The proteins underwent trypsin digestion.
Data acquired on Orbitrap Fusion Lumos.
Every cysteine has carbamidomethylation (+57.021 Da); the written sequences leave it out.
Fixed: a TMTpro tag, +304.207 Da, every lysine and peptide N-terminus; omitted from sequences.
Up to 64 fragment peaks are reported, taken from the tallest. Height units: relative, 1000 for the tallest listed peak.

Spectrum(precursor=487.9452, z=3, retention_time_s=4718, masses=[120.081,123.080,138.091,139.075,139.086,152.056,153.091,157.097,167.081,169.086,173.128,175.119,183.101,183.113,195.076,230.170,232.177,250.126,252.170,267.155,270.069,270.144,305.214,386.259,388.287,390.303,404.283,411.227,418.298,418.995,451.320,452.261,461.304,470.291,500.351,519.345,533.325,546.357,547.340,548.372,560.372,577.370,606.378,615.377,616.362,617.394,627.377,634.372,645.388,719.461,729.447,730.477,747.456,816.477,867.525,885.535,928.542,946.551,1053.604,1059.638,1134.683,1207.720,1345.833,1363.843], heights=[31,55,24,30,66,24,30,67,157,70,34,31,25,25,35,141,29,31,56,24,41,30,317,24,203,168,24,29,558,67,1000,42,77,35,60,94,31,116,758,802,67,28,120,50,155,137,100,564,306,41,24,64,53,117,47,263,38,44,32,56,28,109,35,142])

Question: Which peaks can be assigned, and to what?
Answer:
ion	m/z
y1 +K	451.320
y2 +P	548.372
b1 +L	418.298
b2 +E	547.340
b3 +S	634.372
b4 +L	747.456
y3-98	617.394
y4-98	730.477
y6-98	946.551
b3-18	616.362
b4-18	729.447
b5-98	816.477
a1	390.303
a2	519.345
a3	606.378
a4	719.461
intact tag	305.214

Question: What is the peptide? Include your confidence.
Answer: LESLS(+79.97)PK
Conf.: 99%
Competing matches: none found